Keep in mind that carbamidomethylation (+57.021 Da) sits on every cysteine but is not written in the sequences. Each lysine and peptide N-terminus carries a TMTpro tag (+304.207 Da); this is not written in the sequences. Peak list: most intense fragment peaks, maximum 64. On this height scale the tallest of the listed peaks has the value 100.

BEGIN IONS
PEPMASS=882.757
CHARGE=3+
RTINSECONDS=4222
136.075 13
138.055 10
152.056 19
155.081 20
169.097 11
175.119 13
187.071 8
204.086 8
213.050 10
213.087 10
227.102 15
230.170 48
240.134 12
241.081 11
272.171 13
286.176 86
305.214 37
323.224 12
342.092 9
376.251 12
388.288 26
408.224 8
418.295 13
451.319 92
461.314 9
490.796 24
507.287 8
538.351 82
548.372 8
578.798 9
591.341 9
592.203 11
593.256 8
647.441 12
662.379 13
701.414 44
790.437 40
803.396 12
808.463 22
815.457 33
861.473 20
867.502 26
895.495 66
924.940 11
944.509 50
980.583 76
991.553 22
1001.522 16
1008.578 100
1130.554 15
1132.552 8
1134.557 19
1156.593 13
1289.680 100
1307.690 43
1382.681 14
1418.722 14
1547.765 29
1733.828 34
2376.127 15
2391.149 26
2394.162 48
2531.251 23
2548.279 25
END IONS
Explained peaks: 451.319 -> y1+ +K | 538.351 -> y2+ +S | 701.414 -> y3+ +Y | 815.457 -> y4+ +N | 1001.522 -> y6+ +GE | 1130.554 -> y7+ +E | 461.314 -> b1+ +R | 808.463 -> b4+ +FAE | 895.495 -> b5+ +S | 1008.578 -> b6+ +L | 991.553 -> b6-NH3+ | 1289.680 -> b9-H3PO4+ | 1418.722 -> b10-H3PO4+ | 1547.765 -> b11-H3PO4+ | 1733.828 -> b13-H3PO4+ | 867.502 -> a5+ | 980.583 -> a6+ | 187.071 -> EG internal | 136.075 -> immonium Y | 305.214 -> intact tag
Peptide matches:
#1 RFAESLPS(+79.97)DEEGENYSK, near certain
Modifications: phosphorylation on S8 | Order not fixed by the main ion series: F2-E4, P7-E10, G12-E13

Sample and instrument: The sample under study is from Mus musculus. Sample details: material: chondrocytes; extract: phosphopeptide enriched (Fe-NTA); fraction: 04. Proteins were proteolysed with trypsin. The measurements were made on Orbitrap Fusion Lumos.